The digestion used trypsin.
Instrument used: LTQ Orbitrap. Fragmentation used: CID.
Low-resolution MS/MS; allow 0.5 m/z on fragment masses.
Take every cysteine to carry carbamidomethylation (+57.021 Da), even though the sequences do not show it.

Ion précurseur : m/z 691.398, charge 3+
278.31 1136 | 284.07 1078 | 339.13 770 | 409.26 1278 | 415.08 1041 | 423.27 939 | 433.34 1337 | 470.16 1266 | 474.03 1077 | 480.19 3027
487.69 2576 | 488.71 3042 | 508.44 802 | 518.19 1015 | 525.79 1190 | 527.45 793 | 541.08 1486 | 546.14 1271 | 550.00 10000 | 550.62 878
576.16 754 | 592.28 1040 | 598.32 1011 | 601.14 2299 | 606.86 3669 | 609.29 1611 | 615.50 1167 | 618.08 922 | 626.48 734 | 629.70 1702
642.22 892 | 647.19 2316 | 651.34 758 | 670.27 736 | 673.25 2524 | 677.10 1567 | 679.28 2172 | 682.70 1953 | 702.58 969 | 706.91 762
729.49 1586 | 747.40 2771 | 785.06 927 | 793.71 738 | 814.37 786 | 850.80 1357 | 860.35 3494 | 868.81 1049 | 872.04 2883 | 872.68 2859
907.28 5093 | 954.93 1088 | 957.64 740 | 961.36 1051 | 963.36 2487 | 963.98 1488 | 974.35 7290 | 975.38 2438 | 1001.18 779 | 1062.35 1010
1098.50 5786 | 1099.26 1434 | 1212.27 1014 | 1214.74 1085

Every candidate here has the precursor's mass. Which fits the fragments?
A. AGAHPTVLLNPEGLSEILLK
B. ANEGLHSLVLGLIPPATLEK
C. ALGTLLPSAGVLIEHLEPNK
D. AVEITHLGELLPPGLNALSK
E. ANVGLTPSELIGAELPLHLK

A. Matched fragment ions of the b and y series: 20 for A, 8 for B, 5 for C, 5 for D and 4 for E.

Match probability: 0.99
Labelled peaks: 550.00 is y10++; 974.35 is b10+; 1098.50 is y10+; 907.28 is b18++; 606.86 is y11++; 860.35 is b9+; 872.68 is y8+; 747.40 is b8+; 487.69 is b10++; 963.36 is b19++ or y18-H2O++; 975.38 is b10+ iso1; 601.14 is b12++; 629.70 is b13++; 729.49 is b15++; 850.80 is b17++; 615.50 is y5+; 868.81 is y16++; 527.45 is b11-H2O++; 1001.18 is y19++; 793.71 is b16++